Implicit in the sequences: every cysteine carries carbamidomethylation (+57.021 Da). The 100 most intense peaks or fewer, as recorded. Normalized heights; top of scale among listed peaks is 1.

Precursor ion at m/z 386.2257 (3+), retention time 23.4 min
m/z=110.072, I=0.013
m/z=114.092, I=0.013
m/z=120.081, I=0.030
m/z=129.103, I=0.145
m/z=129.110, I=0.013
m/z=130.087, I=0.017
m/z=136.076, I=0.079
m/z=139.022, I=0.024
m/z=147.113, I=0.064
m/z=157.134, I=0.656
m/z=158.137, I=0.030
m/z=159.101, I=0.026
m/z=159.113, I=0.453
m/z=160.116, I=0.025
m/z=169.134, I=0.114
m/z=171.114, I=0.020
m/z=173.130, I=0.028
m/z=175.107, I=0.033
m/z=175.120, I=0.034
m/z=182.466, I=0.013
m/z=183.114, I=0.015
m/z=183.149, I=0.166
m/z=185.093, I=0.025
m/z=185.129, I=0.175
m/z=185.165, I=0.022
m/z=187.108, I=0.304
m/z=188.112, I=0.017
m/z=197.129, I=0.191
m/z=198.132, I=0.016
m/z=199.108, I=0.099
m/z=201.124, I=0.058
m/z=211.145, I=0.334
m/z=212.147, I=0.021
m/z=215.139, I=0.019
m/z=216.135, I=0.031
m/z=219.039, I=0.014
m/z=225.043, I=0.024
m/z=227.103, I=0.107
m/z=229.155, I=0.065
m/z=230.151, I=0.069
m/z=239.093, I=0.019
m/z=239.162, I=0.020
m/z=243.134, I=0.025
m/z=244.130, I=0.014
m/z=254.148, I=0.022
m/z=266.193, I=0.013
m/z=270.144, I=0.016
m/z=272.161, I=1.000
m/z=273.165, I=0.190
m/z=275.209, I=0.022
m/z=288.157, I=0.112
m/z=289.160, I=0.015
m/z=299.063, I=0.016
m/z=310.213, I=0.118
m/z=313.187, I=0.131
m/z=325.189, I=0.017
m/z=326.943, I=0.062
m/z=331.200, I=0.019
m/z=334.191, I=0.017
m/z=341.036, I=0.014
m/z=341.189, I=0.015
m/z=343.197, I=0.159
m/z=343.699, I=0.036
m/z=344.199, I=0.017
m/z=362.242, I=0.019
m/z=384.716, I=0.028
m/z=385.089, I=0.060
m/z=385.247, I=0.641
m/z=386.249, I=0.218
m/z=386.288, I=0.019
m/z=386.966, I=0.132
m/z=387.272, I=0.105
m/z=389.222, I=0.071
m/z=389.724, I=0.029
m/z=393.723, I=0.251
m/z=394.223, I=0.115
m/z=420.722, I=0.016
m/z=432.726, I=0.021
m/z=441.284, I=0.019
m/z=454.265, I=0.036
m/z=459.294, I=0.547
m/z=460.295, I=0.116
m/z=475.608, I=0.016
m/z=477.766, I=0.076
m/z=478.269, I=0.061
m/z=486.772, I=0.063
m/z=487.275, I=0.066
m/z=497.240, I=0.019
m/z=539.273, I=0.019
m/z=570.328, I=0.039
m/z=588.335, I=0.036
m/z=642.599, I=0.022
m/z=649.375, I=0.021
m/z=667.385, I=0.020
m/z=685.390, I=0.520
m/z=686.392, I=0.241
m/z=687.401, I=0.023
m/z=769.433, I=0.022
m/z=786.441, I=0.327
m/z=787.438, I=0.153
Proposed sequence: ALSVTPEPSKK
Match confidence: 0.99
Modifications: none
Protein match: Cobalamin binding intrinsic factor (CBLIF, P27352)
Residues: 232-242
Taxon: Homo sapiens
Measured neutral mass: 1155.655 Da
Residues whose order the peaks leave open: A1-L2
Assignments: 129.103: y1-H2O | 130.087: y1-NH3 | 147.113: y1 | 157.134: a2 | 158.137: a2 13C | 159.113: SV-CO internal | 160.116: SV-CO internal 13C | 171.114: TP-CO internal | 173.130: LS-CO internal | 183.114: LS-H2O internal | 185.093: PS internal | 185.129: b2 | 187.108: SV internal | 188.112: SV internal 13C | 199.108: TP internal | 201.124: LS internal | 216.135: SK internal | 227.103: PE internal | 230.151: y4++ | 254.148: b3-H2O | 270.144: SVT-H2O internal | 272.161: b3 | 273.165: b3 13C | 275.209: y2 | 288.157: SVT internal | 289.160: SVT internal 13C | 313.187: PSK internal | 334.191: y6-H2O++ | 343.197: y6++ | 343.699: y6++ 13C | 344.199: y6++ 13C2 | 362.242: y3 | 393.723: y7++ | 394.223: y7++ 13C | 441.284: y4-H2O | 454.265: b5-H2O | 459.294: y4 | 460.295: y4 13C | 477.766: y9-H2O++ | 478.269: y9-H2O++ 13C | 486.772: y9++ | 487.275: y9++ 13C | 570.328: y5-H2O | 588.335: y5 | 667.385: y6-H2O | 685.390: y6 | 686.392: y6 13C | 687.401: y6 13C2 | 786.441: y7 | 787.438: y7 13C

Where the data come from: The sample comes from Homo sapiens. Fragmented by HCD.